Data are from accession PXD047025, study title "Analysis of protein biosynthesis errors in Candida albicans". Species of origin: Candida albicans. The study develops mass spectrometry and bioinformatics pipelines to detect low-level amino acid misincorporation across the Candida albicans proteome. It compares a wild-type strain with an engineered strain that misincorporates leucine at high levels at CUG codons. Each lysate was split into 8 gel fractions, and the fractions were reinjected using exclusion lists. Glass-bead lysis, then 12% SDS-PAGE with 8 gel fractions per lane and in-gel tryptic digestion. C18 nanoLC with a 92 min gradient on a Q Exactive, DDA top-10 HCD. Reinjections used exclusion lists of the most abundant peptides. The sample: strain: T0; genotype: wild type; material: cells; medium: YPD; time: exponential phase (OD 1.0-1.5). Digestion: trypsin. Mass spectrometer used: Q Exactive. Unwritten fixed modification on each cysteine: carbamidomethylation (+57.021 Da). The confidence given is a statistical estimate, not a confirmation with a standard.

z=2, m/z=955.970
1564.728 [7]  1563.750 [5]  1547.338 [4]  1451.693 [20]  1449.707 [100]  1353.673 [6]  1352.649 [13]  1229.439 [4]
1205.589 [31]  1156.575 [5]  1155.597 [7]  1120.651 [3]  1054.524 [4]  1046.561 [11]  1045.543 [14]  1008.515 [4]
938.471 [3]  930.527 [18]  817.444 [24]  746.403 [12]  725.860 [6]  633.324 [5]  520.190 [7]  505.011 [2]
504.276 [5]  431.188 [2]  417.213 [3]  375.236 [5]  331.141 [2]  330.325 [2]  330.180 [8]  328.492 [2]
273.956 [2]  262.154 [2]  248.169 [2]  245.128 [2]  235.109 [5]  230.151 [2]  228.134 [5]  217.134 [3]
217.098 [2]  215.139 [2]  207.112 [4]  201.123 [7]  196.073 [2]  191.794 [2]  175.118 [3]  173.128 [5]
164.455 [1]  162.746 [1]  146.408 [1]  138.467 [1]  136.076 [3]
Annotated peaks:
- 175.118: y(1)
- 375.236: y(3)
- 504.276: y(4)
- 633.324: y(5)
- 746.403: y(6)
- 817.444: y(7)
- 930.527: y(8)
- 1045.543: y(9)
- 1205.589: y(10)
- 1352.649: y(11)
- 1449.707: y(12)
- 1563.750: y(13)
- 235.109: b(2)
- 217.098: b(2)-H2O
- 330.180: b(3)-H2O
- 207.112: a(2)
- 173.128: internal SI-CO
- 201.123: internal SI
- 217.134: internal PF-CO
- 228.134: internal IN
- 245.128: internal PF
- 520.190: internal PFCD
Candidate: FSINPFCDIALEESLR, almost certain, 99%
Calculated monoisotopic mass: 1909.9244 Da
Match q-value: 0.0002
Source protein: Probable electron transfer flavoprotein subunit beta (CAALFM_CR09510CA, A0A1D8PTZ6)
Measured neutral mass: 1909.925 Da
Order not fixed by the main ion series: F1-S2, S14-L15